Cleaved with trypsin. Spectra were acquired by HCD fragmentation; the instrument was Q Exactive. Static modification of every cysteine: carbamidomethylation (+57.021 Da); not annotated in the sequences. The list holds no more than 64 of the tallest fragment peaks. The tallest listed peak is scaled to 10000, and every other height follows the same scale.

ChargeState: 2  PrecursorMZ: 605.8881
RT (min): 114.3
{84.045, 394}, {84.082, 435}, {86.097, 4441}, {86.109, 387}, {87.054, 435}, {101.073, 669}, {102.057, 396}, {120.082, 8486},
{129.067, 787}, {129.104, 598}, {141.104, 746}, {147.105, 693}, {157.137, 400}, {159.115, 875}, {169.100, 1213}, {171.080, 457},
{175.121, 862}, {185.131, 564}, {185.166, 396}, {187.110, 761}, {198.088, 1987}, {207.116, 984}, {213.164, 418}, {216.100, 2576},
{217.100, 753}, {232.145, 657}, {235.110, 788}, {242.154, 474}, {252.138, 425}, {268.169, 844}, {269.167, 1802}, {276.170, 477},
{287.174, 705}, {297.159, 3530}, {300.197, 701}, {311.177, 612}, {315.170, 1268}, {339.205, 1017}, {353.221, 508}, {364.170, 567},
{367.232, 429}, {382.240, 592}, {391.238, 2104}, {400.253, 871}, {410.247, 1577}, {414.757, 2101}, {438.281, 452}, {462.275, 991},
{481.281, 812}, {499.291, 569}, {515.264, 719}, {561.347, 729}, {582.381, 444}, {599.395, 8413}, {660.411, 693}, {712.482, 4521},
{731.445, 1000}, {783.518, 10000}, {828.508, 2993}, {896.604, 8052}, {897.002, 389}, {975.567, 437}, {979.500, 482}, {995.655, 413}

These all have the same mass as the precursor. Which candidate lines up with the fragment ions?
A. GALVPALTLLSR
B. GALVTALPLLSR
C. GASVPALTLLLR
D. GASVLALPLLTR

D, which is GASVLALPLLTR.

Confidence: near certain, 99%
Annotation: 175.121 = y(1) | 276.170 = y(2) | 599.395 = y(5) | 712.482 = y(6) | 783.518 = y(7) | 896.604 = y(8) | 129.067 = b(2) | 216.100 = b(3) | 315.170 = b(4) | 499.291 = b(6) | 198.088 = b(3)-18 | 297.159 = b(4)-18 | 410.247 = b(5)-18 | 481.281 = b(6)-18 | 101.073 = a(2) | 287.174 = a(4) | 157.137 = int. LA-28 | 159.115 = int. SV-28 | 169.100 = int. SV-18 | 185.131 = int. LA | 185.166 = int. VL-28 | 187.110 = int. SV | 213.164 = int. VL | 300.197 = int. SVL | 86.097 = imm. L/I